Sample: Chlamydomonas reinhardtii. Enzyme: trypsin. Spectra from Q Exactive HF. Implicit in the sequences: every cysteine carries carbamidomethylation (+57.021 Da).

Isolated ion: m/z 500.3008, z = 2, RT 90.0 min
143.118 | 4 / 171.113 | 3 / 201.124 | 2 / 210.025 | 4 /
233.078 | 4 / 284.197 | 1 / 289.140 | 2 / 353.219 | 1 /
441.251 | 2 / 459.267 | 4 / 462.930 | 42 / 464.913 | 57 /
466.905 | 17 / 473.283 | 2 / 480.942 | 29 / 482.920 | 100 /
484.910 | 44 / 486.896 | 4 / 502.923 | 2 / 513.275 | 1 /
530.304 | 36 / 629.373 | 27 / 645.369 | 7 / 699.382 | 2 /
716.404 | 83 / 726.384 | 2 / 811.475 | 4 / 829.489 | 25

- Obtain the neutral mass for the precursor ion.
  From (m/z − 1.00728) × 2 we get 998.587 Da.

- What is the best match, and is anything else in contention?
  GLLSVGNLRA
ID confidence: secure

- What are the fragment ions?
  y7	716.404
y5	530.304
y6	629.373
y8	829.489
a2	143.118
y8-18	811.475
b2	171.113
y7-17	699.382
y4	473.283
b4-18	353.219
b3	284.197
y5-17	513.275

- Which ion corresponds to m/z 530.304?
  m/z 530.304 corresponds to y5, i.e. the last 5 residues (GNLRA), charge 1+.